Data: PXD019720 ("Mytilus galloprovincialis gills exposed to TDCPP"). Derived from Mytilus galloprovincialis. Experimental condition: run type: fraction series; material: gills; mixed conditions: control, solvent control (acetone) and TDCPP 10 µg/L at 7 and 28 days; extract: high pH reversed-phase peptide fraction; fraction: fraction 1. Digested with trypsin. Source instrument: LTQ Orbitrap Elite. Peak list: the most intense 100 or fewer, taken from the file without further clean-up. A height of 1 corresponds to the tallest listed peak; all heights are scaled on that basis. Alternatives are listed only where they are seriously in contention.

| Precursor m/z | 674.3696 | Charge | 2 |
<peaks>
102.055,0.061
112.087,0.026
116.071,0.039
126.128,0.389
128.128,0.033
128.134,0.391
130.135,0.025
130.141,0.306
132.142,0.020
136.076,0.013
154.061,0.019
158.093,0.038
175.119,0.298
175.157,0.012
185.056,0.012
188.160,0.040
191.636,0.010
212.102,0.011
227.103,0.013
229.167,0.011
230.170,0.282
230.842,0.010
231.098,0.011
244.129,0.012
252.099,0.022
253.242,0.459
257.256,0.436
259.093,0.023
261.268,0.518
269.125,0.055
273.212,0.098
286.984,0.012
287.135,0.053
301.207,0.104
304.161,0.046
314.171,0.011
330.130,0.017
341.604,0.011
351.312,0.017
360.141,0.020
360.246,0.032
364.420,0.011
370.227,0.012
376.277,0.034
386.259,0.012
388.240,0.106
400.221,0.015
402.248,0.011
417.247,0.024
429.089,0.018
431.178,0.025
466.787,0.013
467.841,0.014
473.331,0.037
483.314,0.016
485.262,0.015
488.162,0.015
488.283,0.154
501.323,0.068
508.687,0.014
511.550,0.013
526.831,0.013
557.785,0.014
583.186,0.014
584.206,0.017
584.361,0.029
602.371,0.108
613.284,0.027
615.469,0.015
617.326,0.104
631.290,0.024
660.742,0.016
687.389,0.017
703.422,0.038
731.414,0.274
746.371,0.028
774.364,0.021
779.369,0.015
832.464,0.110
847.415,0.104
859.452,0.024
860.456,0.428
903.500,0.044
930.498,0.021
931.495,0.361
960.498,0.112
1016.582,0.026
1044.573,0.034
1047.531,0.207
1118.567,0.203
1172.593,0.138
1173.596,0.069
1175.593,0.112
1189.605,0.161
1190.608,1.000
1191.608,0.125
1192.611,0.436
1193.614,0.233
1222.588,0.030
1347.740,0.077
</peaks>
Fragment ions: y1 +R 175.119; y2 +E 304.161; y3 +I 417.247; y4 +A 488.283; y5 +E 617.326; y6 +E 746.371; y7 +T 847.415; y8 +L 960.498; y9 +S 1047.531; b1 +(tmt)-A 301.207; b2 +S 388.240; b3 +L 501.323; b4 +T 602.371; b5 +E 731.414; b6 +E 860.456; b7 +A 931.495; b8 +I 1044.573; y1-NH3 158.093; y2-NH3 287.135; y3-NH3 400.221; b2-H2O 370.227; b3-H2O 483.314; b4-H2O 584.361; a1 273.212; a2 360.246; a3 473.331; a5 703.422; a6 832.464; a7 903.500; a8 1016.582; precursor 1347.740; internal-EAI 314.171; internal-EEA 330.130; internal-TEE 360.141; internal-TEEA 431.178; immonium E 102.055; immonium R-NH3 112.087; cleaved tag 230.170; tag reporter 126.128; tag reporter 128.128; tag reporter 128.134; tag reporter 130.135; tag reporter 130.141
Proposed sequence: (tmt)-ASLTEEAIER (very high, 99%)
PTMs: a TMT 6/10/11-plex tag on the N-terminus; Elemental formula: C54[13C]4H99N14[15N]O21; Error: +0.1 ppm; Cleavages seen: 9 of 9; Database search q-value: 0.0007; Source protein: Collagen, type VI, alpha (MGAL_10B046108, A0A8B6EL31); Location: 362-371; Stretches of unproven order: none